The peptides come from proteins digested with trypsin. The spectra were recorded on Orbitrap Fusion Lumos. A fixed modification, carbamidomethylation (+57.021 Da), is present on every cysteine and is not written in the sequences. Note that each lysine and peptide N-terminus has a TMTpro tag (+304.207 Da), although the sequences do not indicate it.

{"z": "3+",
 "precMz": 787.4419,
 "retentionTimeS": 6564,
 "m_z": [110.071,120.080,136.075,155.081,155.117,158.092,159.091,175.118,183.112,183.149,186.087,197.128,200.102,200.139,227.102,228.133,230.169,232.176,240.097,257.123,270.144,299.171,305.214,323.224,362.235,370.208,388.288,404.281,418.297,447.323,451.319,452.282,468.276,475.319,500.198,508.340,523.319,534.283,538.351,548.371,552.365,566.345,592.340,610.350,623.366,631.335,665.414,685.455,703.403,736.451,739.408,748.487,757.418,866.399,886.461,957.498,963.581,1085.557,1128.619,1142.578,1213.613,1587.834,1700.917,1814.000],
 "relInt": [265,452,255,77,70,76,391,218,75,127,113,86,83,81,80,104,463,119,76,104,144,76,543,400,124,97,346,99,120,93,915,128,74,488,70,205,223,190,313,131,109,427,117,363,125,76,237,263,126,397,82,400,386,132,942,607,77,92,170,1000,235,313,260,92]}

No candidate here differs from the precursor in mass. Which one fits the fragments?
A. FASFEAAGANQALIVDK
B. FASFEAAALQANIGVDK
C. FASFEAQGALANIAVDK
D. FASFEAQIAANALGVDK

C fits best.

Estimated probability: 99%
Peak identities: 120.080 = Imm-F, 158.092 = int. QG-CO, 186.087 = int. QG, 200.102 = int. AQ, 200.139 = int. NI-CO, 228.133 = int. NI, 257.123 = int. AQG, 299.171 = int. LAN, 305.214 = cleaved tag, 370.208 = int. QGAL, 451.319 = y1, 452.282 = b1, 523.319 = b2, 566.345 = y2, 592.340 = b3-H2O, 610.350 = b3, 665.414 = y3, 736.451 = y4, 739.408 = b4-H2O, 757.418 = b4, 886.461 = b5, 957.498 = b6, 963.581 = y6, 1085.557 = b7, 1142.578 = b8, 1213.613 = b9